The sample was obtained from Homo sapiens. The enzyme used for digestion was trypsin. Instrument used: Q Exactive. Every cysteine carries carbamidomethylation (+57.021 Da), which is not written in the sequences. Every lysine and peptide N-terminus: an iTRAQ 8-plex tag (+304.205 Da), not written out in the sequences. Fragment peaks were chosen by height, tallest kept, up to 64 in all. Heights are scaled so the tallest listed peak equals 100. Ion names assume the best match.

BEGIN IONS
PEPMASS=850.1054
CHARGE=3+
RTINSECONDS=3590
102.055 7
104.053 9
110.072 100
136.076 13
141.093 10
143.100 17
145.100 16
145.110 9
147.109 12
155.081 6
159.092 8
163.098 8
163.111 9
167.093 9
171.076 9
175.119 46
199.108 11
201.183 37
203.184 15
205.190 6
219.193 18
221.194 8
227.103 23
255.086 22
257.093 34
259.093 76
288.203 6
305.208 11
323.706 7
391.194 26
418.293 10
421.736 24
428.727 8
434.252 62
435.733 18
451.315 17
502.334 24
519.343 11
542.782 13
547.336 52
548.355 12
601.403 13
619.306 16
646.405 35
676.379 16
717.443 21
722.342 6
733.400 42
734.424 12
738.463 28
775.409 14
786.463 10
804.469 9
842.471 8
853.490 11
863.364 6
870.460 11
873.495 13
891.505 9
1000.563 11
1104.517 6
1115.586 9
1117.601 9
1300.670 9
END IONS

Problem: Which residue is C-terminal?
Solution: The residue is arginine (R).

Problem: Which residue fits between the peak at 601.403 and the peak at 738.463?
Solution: It works out to 137.060, which fits histidine (H) (residue mass 137.059).

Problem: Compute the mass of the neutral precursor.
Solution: That works out to 2547.294 Da: (m/z − 1.00728) × 3.

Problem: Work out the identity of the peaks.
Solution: [(175.119, "y1 +R"), (288.203, "y2 +L"), (502.334, "y4 +TL"), (601.403, "y5 +V"), (738.463, "y6 +H"), (853.490, "y7 +D"), (1000.563, "y8 +F"), (1115.586, "y9 +D"), (1300.670, "y11 +GQ"), (434.252, "b1 +E"), (547.336, "b2 +L"), (646.405, "b3 +V"), (717.443, "b4 +A"), (804.469, "b5 +S"), (891.505, "b6 +S"), (1117.601, "b8 +PE"), (786.463, "b5-H2O"), (873.495, "b6-H2O"), (519.343, "a2"), (199.108, "PE-CO internal"), (227.103, "PE internal"), (102.055, "E immonium"), (104.053, "M immonium"), (110.072, "H immonium")]

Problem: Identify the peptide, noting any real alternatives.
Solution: ELVASSPEMGQDFDHVTLLR
Est. probability: 0.99
Other candidates: none close

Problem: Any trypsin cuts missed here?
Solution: There are none.